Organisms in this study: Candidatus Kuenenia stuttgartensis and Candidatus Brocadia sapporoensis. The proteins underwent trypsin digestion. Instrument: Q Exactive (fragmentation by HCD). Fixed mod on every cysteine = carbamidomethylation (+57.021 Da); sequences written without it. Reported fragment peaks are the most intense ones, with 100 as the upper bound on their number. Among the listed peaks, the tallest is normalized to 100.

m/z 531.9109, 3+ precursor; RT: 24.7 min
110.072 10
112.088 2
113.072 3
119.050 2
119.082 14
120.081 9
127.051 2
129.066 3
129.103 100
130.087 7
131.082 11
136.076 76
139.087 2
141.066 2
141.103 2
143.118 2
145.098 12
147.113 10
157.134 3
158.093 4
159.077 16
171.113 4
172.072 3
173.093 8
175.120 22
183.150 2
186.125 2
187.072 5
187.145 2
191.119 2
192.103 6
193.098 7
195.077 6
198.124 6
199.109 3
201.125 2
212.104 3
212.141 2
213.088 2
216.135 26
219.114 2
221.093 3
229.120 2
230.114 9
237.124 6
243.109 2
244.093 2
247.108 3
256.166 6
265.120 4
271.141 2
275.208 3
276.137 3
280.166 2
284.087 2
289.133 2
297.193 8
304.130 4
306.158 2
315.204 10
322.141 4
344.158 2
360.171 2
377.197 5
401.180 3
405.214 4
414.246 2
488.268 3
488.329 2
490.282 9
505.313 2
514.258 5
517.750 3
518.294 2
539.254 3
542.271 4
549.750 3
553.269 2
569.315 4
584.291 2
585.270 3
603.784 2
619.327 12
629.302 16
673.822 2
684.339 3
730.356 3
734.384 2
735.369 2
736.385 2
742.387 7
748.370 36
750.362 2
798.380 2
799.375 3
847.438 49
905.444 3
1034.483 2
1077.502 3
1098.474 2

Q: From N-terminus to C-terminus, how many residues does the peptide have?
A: A total of 14 residues.

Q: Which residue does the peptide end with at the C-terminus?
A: Arginine, R.

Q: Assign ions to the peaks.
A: {"Imm-H": 110.072, "Imm-R-NH3": 112.088, "Imm-Y": 136.076, "y1-NH3": 158.093, "y1": 175.120, "b2-H2O": 212.104, "b2-NH3": 213.088, "b2": 230.114, "internal GEG": 244.093, "y3": 405.214, "y9++": 539.254, "y4": 542.271, "y5": 629.302, "y6": 742.387, "y7": 905.444, "y9": 1077.502}

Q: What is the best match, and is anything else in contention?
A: {"TQTGEGDYISHTER": "almost certain"}
Another precursor seems to contribute: TGYTAGNENDFM[Oxidation]KK, 3+, precursor 531.24. Ions: y1 147.113, b2 159.077, y2 275.208, b3 322.141, y4 569.315, y5 684.339, y6 798.380